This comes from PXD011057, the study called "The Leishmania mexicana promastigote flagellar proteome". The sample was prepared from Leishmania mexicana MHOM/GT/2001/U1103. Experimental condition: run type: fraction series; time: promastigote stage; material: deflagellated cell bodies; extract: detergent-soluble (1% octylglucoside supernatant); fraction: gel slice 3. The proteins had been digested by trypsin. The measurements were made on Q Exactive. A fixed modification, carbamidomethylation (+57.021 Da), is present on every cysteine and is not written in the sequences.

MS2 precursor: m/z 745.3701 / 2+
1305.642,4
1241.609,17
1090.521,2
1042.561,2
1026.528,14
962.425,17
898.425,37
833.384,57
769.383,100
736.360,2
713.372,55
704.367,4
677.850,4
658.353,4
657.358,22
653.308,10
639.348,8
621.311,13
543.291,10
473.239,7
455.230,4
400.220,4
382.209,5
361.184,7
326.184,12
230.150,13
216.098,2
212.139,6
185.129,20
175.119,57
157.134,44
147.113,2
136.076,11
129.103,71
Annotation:
769.383	y7-64
175.119	y1
833.384	y7
713.372	parent-64^2
157.134	a2
898.425	y8-64
657.358	b7
185.129	b2
1241.609	y12-64
962.425	y8
1026.528	y9-64
621.311	y12-64^2
543.291	y5-64
653.308	y12^2
639.348	b7-18
361.184	y3
382.209	b5-18
400.220	b5
1090.521	y9
216.098	int. GGT
736.360	parent-18^2
Top candidate: ALGGTKEPEM(+15.99)VADR
Confidence: probable, 90%
Formula: C61H104N18O23S
Precursor error: +0.9 ppm
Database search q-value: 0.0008
From protein: Acyl-CoA dehydrogenase (LMXM_28_2510, E9B073)
Residues: 355-368
Observed mass: 1488.726 Da
Order taken from the database: A1-L2, G3-T5, P8-V11, A12-D13